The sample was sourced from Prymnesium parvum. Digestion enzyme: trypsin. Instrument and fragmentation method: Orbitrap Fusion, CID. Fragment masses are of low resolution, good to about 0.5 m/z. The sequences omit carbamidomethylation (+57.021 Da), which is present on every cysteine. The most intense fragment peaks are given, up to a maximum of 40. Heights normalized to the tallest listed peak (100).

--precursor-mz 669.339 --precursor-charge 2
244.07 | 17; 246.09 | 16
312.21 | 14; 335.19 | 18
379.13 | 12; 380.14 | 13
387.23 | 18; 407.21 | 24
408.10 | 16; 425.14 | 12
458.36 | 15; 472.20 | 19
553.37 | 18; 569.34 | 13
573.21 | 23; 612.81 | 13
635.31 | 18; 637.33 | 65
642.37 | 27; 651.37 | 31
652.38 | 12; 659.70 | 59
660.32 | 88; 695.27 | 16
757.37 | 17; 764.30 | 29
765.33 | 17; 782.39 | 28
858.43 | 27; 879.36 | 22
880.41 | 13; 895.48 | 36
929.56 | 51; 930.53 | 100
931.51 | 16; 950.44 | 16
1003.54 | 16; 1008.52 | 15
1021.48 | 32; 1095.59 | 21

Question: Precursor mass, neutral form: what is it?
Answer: 1336.663 Da, i.e. (m/z − 1.00728) × 2.

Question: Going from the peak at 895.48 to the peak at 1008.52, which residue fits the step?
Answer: The separation is 113.04, consistent with leucine or isoleucine (L/I) at residue mass 113.08.

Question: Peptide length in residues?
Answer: Length: 11 residues.

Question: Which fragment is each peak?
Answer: b3-H2O (312.21); y3 (335.19); b4-H2O (425.14); y4 (472.20); y9(2+) (569.34); y10(2+) (612.81); y5 (635.31); p-H2O(2+) (660.32); y6-H2O (764.30); y6 (782.39); y7 (895.48); b8 (1003.54); y8 (1008.52)

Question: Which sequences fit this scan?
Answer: LSELLM(ox)YHSTK [0.99]

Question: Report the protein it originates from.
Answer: Histidine kinase/HSP90-like ATPase domain-containing protein (AB1Y20_015933, A0AB34K262), residues 449 to 459.